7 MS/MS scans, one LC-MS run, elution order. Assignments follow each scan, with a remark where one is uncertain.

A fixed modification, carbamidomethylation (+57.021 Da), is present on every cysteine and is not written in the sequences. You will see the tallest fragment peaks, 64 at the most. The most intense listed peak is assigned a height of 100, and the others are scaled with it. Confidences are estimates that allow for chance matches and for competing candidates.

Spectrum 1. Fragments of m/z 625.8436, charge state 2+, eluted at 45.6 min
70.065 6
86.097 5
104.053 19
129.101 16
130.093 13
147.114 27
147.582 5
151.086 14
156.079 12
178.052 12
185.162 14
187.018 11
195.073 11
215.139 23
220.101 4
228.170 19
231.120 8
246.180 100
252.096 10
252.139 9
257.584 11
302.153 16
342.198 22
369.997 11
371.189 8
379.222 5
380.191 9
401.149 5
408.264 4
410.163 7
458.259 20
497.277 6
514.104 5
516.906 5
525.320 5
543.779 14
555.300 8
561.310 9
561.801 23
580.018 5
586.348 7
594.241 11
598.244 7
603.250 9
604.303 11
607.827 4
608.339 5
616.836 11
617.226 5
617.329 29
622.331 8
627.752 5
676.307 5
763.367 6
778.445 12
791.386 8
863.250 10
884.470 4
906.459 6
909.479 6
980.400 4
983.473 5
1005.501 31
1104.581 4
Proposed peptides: {"ELVMVAKPDVK plus a sodium ion in place of a proton (+21.982 Da), site not determined": "90%"}
Protein match: Serine protease (HFX_6076, I3RAE3)
Peaks accounted for:
* 147.11 = y(1)
* 246.18 = y(2)
* 608.34 = y(5)
* 778.45 = y(7)
* 909.48 = y(8)
* 342.20 = b(3)
* 1005.50 = b(9)
* 1104.58 = b(10)
* 129.10 = y(1)-H2O
* 228.17 = y(2)-H2O
* 543.78 = b(10)-H2O++
* 215.14 = a(2)
* 616.84 = precursor-H2O++
* 617.33 = precursor-NH3++
* 302.15 = int MVA
* 70.07 = imm P
* 86.10 = imm L/I
* 104.05 = imm M

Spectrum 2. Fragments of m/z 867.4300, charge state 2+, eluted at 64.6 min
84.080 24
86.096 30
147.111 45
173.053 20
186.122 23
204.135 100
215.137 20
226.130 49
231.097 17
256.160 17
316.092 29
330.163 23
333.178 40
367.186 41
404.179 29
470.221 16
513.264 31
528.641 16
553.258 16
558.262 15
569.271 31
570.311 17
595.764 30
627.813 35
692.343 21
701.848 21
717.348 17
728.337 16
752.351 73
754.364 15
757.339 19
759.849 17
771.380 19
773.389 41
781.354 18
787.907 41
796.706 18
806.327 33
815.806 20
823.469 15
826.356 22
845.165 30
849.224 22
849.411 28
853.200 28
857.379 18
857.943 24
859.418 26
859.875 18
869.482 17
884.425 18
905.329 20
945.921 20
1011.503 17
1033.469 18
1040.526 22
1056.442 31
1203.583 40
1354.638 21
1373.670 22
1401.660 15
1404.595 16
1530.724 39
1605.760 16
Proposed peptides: unidentified

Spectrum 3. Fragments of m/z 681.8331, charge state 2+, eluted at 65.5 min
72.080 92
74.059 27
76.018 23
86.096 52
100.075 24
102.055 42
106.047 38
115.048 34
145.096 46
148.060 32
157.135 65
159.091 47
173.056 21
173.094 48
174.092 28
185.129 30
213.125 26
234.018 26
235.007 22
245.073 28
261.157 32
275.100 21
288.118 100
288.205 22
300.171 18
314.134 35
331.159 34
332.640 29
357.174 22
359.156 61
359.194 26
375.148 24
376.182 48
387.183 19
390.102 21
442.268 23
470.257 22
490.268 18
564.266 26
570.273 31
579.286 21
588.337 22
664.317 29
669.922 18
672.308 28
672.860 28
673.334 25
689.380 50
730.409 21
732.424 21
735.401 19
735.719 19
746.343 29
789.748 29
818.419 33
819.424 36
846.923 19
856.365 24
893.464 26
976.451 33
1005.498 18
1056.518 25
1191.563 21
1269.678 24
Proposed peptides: {"ATDAWQ[Deamidated]TVLDNK": "98%"}
Matched intensity: 35%
Protein match: ABC transporter substrate-binding protein (dppA, I3R0P6)
Peaks accounted for:
* 261.16 = y(2)
* 376.18 = y(3)
* 588.34 = y(5)
* 689.38 = y(6)
* 818.42 = y(7)
* 173.09 = b(2)
* 288.12 = b(3)
* 359.16 = b(4)
* 145.10 = a(2)
* 331.16 = a(4)
* 72.08 = imm V
* 74.06 = imm T
* 86.10 = imm L/I
* 159.09 = imm W

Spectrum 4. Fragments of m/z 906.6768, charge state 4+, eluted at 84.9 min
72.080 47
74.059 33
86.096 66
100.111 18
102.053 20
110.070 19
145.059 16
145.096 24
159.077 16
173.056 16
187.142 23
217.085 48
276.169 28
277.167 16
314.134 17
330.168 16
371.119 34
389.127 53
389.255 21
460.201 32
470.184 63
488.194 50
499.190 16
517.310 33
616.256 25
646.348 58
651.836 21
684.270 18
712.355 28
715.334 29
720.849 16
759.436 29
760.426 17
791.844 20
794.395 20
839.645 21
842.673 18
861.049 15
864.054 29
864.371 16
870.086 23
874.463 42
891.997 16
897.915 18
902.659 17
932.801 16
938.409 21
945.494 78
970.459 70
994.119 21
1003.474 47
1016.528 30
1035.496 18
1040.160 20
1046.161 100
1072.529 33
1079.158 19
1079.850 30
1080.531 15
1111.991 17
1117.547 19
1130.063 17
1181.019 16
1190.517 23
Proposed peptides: {"GDTDVQVDGEEVTLTGPDKEDVGQTAADIEQLTR + a sodium ion in place of a proton (+21.982 Da) (site open)": "90%"}
Protein match: Large ribosomal subunit protein uL6 (rplF, I3R7P3)
Peaks accounted for:
* 276.17 = y(2)
* 389.26 = y(3)
* 517.31 = y(4)
* 646.35 = y(5)
* 759.44 = y(6)
* 874.46 = y(7)
* 945.49 = y(8)
* 1016.53 = y(9)
* 651.84 = y(12)++
* 1072.53 = y(20)++
* 970.46 = y(27)+++
* 1003.47 = y(28)+++
* 1046.16 = y(29)+++
* 1117.55 = y(31)+++
* 173.06 = b(2)
* 389.13 = b(4)
* 488.19 = b(5)
* 616.26 = b(6)
* 715.33 = b(7)
* 1111.99 = b(21)++
* 371.12 = b(4)-H2O
* 470.18 = b(5)-H2O
* 1181.02 = b(23)-H2O++
* 145.06 = a(2)
* 460.20 = a(5)
* 159.08 = int TG
* 330.17 = int EVT
* 72.08 = imm V
* 74.06 = imm T
* 86.10 = imm L/I

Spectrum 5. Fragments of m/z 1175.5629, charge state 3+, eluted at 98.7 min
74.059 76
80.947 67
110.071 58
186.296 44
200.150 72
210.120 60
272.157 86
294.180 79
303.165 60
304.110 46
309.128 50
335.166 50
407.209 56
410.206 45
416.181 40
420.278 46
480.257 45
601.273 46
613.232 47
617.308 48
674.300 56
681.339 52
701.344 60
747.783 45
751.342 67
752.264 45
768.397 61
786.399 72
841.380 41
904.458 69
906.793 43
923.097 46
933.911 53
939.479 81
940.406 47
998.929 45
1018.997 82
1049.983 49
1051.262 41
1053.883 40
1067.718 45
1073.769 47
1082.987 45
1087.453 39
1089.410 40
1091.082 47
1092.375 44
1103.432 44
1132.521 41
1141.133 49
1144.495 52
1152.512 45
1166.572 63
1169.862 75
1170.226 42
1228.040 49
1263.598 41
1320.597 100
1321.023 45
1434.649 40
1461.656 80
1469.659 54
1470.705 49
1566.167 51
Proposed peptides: unknown

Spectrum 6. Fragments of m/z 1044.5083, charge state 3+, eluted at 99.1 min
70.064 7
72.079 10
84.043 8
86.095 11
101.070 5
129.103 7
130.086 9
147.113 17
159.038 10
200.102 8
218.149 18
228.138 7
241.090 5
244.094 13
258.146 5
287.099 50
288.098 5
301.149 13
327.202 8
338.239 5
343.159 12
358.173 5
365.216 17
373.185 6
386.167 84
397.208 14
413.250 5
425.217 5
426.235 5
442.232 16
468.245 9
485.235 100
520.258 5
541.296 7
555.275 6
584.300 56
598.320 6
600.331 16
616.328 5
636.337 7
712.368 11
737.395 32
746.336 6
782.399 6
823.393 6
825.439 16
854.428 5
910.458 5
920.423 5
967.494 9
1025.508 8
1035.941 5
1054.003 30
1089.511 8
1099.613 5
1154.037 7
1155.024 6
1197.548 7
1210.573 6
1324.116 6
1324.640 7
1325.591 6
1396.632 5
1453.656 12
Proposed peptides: {"[Carbamyl]-DQVVVQIEAPGLEGTVGAQDDETPQFFAK": "90%"}
Matched intensity: 77%
Protein match: PGF-CTERM sorting domain-containing protein (HFX_2459, I3R7D4)
Peaks accounted for:
* 147.11 = y(1)
* 218.15 = y(2)
* 365.22 = y(3)
* 737.40 = y(6)
* 967.49 = y(8)
* 1197.55 = y(10)
* 1325.59 = y(11)
* 1396.63 = y(12)
* 1453.66 = y(13)
* 920.42 = y(17)++
* 1054.00 = y(20)++
* 1089.51 = y(21)++
* 1154.04 = y(22)++
* 1210.57 = y(23)++
* 159.04 = b(1)
* 287.10 = b(2)
* 386.17 = b(3)
* 485.24 = b(4)
* 584.30 = b(5)
* 712.37 = b(6)
* 825.44 = b(7)
* 1025.51 = b(9)
* 129.10 = y(1)-H2O
* 130.09 = y(1)-NH3
* 358.17 = a(3)
* 200.10 = int AQ
* 244.09 = int QD
* 258.15 = int GTV
* 327.20 = int QVV
* 373.19 = int PQF
* 397.21 = int PGLE
* 555.28 = int PGLEGT
* 70.06 = imm P
* 72.08 = imm V
* 84.04 = imm E-H2O
* 86.10 = imm L/I
* 101.07 = imm Q

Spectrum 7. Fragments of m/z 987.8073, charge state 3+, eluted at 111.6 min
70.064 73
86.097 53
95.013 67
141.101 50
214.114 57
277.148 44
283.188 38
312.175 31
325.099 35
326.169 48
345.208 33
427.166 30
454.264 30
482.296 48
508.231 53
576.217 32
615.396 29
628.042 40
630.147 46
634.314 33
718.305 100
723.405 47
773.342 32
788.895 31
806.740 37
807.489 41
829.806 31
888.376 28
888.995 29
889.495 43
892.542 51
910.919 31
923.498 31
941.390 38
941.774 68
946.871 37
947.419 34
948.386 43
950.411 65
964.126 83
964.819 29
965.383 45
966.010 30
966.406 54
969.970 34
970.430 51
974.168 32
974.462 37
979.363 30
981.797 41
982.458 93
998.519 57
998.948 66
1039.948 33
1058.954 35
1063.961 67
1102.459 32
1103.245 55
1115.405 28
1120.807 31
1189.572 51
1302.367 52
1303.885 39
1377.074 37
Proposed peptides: {"APIDIQVVEGMDEIFPGNDPELQGALR, carrying a calcium ion in place of two protons (+37.947 Da) at an undetermined site": "40%", "another sequence or form": "60%"}
Peaks accounted for:
* 998.52 = y(9)
* 970.43 = y(17)++
* 998.95 = y(18)++
* 964.13 = y(26)+++
* 141.10 = a(2)
* 981.80 = precursor-H2O+++
* 70.06 = imm P
* 86.10 = imm L/I

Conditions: Source species: Haloferax mediterranei ATCC 33500. The peptides result from digestion with trypsin. Fragmented using CID.